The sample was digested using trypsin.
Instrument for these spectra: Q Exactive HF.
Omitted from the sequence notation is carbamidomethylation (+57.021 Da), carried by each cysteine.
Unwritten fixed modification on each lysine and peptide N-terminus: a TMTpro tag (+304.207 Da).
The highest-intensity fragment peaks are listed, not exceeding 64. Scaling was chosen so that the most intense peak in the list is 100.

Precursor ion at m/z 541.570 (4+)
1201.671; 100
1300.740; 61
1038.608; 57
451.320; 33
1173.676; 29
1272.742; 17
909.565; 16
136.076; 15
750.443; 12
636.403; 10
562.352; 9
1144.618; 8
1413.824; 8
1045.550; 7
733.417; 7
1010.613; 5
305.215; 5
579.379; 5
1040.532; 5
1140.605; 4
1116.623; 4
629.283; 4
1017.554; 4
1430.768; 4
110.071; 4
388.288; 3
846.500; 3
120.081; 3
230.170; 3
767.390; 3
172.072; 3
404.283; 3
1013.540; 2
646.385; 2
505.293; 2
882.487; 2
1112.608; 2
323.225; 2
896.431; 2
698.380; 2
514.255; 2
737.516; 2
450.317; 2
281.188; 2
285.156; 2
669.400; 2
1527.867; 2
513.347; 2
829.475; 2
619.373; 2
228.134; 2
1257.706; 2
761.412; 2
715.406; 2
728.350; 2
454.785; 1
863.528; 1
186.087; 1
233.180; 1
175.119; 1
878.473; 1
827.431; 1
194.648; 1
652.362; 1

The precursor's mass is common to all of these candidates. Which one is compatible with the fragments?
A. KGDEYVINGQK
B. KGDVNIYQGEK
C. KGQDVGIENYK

A: KGDEYVINGQK. How many b and y ions match? 12 for A, 3 for B and 2 for C.

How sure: 0.99
Explained peaks: [(136.076, "imm Y"), (172.072, "internal NG"), (186.087, "internal GQ"), (228.134, "internal IN"), (285.156, "internal ING"), (305.215, "cleaved tag"), (451.320, "y1+"), (562.352, "y2-NH3+"), (579.379, "y2+"), (619.373, "y3-NH3+"), (636.403, "y3+"), (733.417, "y4-NH3+"), (737.516, "b1+"), (750.443, "y4+"), (846.500, "y5-NH3+"), (863.528, "y5+"), (909.565, "b3+"), (1010.613, "a4+"), (1038.608, "b4+"), (1173.676, "a5+"), (1201.671, "b5+"), (1272.742, "a6+"), (1300.740, "b6+"), (1413.824, "b7+"), (1527.867, "b8+")]